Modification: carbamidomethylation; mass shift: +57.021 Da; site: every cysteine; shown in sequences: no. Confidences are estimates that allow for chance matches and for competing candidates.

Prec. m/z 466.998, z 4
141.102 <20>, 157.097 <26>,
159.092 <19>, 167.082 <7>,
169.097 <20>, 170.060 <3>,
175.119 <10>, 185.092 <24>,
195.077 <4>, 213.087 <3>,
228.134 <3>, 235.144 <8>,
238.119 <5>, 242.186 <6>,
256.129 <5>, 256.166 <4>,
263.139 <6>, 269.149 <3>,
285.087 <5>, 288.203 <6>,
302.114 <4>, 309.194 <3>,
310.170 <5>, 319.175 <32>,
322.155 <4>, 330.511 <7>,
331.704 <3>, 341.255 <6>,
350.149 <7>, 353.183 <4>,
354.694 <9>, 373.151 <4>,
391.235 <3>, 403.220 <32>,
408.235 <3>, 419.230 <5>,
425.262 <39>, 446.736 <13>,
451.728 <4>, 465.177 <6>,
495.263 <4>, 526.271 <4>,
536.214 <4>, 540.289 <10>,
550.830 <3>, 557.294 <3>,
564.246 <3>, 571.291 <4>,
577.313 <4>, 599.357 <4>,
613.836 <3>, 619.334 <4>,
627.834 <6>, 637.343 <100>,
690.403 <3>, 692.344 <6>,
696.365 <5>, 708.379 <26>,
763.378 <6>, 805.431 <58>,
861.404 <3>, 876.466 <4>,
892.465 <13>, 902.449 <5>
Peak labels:
175.119 y1
288.203 y2
425.262 y3
540.289 y4
637.343 y5
319.175 y5(2+)
708.379 y6
354.694 y6(2+)
269.149 y7(3+)
892.465 y8
446.736 y8(2+)
495.263 y9(2+)
330.511 y9(3+)
242.186 b2
341.255 b3
690.403 b5
805.431 b6
403.220 b6(2+)
876.466 b7
408.235 y3-NH3
619.334 y5-H2O
310.170 y5-H2O(2+)
141.102 int AP-CO
157.097 int PS-CO
167.082 int PS-H2O
169.097 int AP
185.092 int PS
213.087 int PD
235.144 int VY-CO
238.119 int APS-H2O
256.129 int APS
263.139 int VY
302.114 int WD
322.155 int YW-CO
350.149 int YW
353.183 int APSP
373.151 int WDA
391.235 int KVY
465.177 int YWD
536.214 int YWDA
564.246 int VYWD
577.313 int KVYW
159.092 immonium W
Likeliest peptide: IKVYWDAPSPAPDHIR
Match confidence: confident, 99%
Theoretical neutral mass: 1863.9632 Da
Matched intensity: 87%
Backbone bonds with an ion: 13 of 15
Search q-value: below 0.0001
From protein: Ferric-chelate reductase 1 (FRRS1, Q8K385)
Position in protein: 126-141
Organism: Mus musculus
Residues the ladder does not order: I1-K2, Y4-W5

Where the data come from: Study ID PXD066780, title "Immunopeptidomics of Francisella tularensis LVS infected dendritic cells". There was no protease digestion in this experiment. The spectra were recorded on Q Exactive.